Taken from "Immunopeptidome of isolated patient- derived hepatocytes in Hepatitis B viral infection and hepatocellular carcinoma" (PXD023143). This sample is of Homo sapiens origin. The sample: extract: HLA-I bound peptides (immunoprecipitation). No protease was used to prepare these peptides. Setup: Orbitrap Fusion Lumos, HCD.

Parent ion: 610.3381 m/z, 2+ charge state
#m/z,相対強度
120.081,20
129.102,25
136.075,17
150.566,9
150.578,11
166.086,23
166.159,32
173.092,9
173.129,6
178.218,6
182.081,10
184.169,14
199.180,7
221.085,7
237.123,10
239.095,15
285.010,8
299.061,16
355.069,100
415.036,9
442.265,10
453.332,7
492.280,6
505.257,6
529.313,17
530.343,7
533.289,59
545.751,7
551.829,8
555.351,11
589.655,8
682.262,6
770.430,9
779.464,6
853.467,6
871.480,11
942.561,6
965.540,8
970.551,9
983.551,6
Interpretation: VDKVIQAQTAF
Confidence: fairly high
Elemental formula: C55H90N14O17 | Calculated monoisotopic mass: 1218.6608 Da | Error: +0.7 ppm | Share of listed intensity explained: 17% | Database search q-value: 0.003 | Protein's organism: Homo sapiens | Order not fixed by the main ion series: V1-V4, Q6-T9
Interpreted peaks: 166.086: y1, 237.123: y2, 442.265: b4, 555.351: b5, 983.551: b9, 492.280: b9^2, 965.540: b9-H2O, 120.081: imm. F